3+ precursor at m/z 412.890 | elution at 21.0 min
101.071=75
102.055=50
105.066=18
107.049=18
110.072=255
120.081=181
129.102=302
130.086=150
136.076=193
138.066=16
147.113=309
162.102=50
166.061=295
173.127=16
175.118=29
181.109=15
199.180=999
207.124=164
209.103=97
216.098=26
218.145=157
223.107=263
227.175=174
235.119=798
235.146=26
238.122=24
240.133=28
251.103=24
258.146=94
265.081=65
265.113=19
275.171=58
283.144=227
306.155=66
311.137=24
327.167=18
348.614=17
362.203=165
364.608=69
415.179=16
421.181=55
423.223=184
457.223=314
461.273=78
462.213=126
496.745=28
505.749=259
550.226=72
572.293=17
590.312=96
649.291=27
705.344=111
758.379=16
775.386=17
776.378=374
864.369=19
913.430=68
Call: LLPHAN(+0.98)EVSQK - 99%
Mods: deamidation on N6; Calculated monoisotopic mass: 1235.6510 Da; Share of listed intensity explained: 71%; Bond coverage: 9 of 10; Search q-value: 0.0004
Marked peaks:
101.071=75 Imm-Q
102.055=50 Imm-E
105.066=18 unassigned
107.049=18 unassigned
110.072=255 Imm-H
120.081=181 unassigned
129.102=302 y1-H2O
130.086=150 y1-NH3
136.076=193 unassigned
138.066=16 unassigned
147.113=309 y1
162.102=50 unassigned
166.061=295 unassigned
173.127=16 unassigned
175.118=29 unassigned
181.109=15 HA-CO internal
199.180=999 a2
207.124=164 PH-CO internal
209.103=97 HA internal
216.098=26 SQ internal
218.145=157 unassigned
223.107=263 unassigned
227.175=174 b2
235.119=798 PH internal
235.146=26 unassigned
238.122=24 unassigned
240.133=28 unassigned
251.103=24 unassigned
258.146=94 y2-NH3
265.081=65 unassigned
265.113=19 unassigned
275.171=58 y2
283.144=227 unassigned
306.155=66 PHA internal
311.137=24 unassigned
327.167=18 unassigned
348.614=17 unassigned
362.203=165 y3
364.608=69 unassigned
415.179=16 unassigned
421.181=55 PHAN(+0.98) internal
423.223=184 unassigned
457.223=314 y8 2+
461.273=78 y4
462.213=126 unassigned
496.745=28 y9-H2O 2+
505.749=259 y9 2+
550.226=72 PHAN(+0.98)E internal
572.293=17 unassigned
590.312=96 y5
649.291=27 PHAN(+0.98)EV internal
705.344=111 y6
758.379=16 b7-H2O
775.386=17 unassigned
776.378=374 y7
864.369=19 unassigned
913.430=68 y8

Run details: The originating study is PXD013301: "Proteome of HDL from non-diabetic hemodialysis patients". This sample is of Homo sapiens origin. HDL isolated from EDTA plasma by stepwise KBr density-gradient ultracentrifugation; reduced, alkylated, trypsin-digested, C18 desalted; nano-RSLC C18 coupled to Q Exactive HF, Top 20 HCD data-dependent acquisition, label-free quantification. Sample details: material: HDL from plasma; clinical group: hemodialysis, non-diabetic. The proteins underwent trypsin digestion.